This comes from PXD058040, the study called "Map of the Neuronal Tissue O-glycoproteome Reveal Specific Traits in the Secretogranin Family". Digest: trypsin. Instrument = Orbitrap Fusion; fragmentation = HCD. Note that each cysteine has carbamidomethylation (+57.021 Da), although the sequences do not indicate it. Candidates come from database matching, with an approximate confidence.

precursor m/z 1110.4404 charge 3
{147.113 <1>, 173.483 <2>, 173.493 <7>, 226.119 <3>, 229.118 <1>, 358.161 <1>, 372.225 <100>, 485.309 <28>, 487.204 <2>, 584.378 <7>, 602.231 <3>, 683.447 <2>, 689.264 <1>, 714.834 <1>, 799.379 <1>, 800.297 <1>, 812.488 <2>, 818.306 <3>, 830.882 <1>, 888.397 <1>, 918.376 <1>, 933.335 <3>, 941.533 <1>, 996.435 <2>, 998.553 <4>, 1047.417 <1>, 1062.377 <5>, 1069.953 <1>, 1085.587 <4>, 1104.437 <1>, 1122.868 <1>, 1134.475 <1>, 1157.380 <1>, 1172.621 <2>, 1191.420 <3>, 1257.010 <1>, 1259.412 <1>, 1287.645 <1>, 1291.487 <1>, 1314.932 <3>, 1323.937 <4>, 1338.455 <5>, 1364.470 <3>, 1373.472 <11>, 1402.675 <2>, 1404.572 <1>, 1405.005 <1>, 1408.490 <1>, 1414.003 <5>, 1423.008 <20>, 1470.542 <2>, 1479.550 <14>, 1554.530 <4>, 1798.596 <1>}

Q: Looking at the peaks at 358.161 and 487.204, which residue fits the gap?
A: Observed 129.043, residue mass 129.043, matched to glutamate (E).

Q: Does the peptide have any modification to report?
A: Yes. Modification(s): oxidation on M11.

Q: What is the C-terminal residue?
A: Lysine, i.e. K.

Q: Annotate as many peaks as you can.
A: y1 +K 147.113, y3 +PQ 372.225, y4 +I 485.309, y5 +V 584.378, y6 +V 683.447, y7 +E 812.488, y8 +E 941.533, y9 +G 998.553, y10 +S 1085.587, y11 +S 1172.621, y12 +D 1287.645, y13 +D 1402.675, y15(2+) +EE 830.882, y16(2+) +D 888.397, y18(2+) +SE 996.435, y19(2+) +M(+15.99) 1069.953, y20(2+) +E 1134.475, b2 +EV 229.118, b3 +E 358.161, b4 +E 487.204, b5 +D 602.231, b6 +S 689.264, b7 +E 818.306, b8 +D 933.335, b9 +E 1062.377, b10 +E 1191.420, b11 +M(+15.99) 1338.455, b13 +SE 1554.530, b15 +DE 1798.596, b7-H2O 800.297, precursor-H2O(3+) 1104.437, internal PQ 226.119

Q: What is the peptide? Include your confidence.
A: EVEEDSEDEEM(+15.99)SEDEEDDSSGEEVVIPQK, 99%

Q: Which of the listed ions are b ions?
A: b2, b3, b4, b5, b6, b7, b8, b9, b10, b11, b13 and b15.